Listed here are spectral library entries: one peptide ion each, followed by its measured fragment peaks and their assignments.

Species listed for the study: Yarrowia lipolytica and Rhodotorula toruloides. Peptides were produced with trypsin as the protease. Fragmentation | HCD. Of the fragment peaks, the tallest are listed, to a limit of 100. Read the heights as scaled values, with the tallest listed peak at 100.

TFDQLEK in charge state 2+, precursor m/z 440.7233
110.070 (2)
120.080 (14) "F immonium"
129.101 (5) "y1-H2O+"
130.085 (4) "y1-NH3+"
136.074 (3)
147.112 (8) "y1+"
158.096 (1)
159.111 (1)
176.106 (3)
177.101 (4)
178.312 (2)
178.330 (2)
203.117 (4)
221.127 (100) "a2+"
221.151 (2)
231.112 (2) "b2-H2O+"
240.135 (1)
243.133 (1) "internal LE"
244.092 (14) "internal DQ"
249.098 (1)
249.122 (10) "b2+"
258.143 (6) "y2-H2O+"
263.100 (2) "internal FD"
276.154 (10) "y2+"
357.176 (6) "internal DQL"
364.152 (2) "b3+"
389.239 (8) "y3+"
390.200 (5) "y6++"
391.159 (3) "internal FDQ"
431.715 (2) "parent-H2O++"
455.235 (1)
469.191 (1)
486.217 (3) "internal DQLE"
492.210 (1) "b4+"
499.287 (3) "y4-H2O+"
500.269 (5) "y4-NH3+"
504.243 (1) "internal FDQL"
517.297 (11) "y4+"
538.718 (1)
569.273 (2)
597.293 (1)
603.302 (3)
614.314 (2) "y5-H2O+"
615.299 (3) "y5-NH3+"
632.324 (91) "y5+"
633.309 (1)
716.333 (1)
761.382 (1) "y6-H2O+"
763.381 (1)
779.392 (32) "y6+"
876.440 (1)
Confidence in the match: 99%

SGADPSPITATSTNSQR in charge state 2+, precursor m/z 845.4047
110.071 (2)
115.086 (2)
116.070 (3)
127.752 (2)
130.619 (3)
130.629 (2)
145.059 (6) "b2+"
165.585 (2)
169.153 (2)
171.075 (4)
175.117 (3) "y1+"
178.311 (10)
178.331 (7)
183.149 (7) "internal PI-CO"
185.091 (11) "internal PS"
211.143 (6) "internal PI"
216.097 (11) "b3+"
220.087 (3)
294.179 (3)
313.111 (5) "b4-H2O+"
331.123 (24) "b4+"
395.227 (4) "internal PSPI"
428.178 (6) "b5+"
496.278 (3) "internal PSPIT"
497.196 (8) "b6-H2O+"
504.258 (4) "y4+"
515.210 (25) "b6+"
579.293 (6) "y11-H2O++"
588.303 (35) "y11++"
605.305 (5) "y5+"
631.820 (7) "y12++"
671.340 (9) "y13-H2O++"
680.345 (47) "y13++"
692.330 (15) "y6+"
725.350 (8) "b8+"
737.854 (6) "y14++"
793.377 (28) "y7+"
836.384 (8)
864.413 (29) "y8+"
965.463 (57) "y9+"
1078.546 (10) "y10+"
1175.299 (5)
1175.600 (100) "y11+"
1262.634 (20) "y12+"
1359.686 (47) "y13+"
Confidence in the match: 99%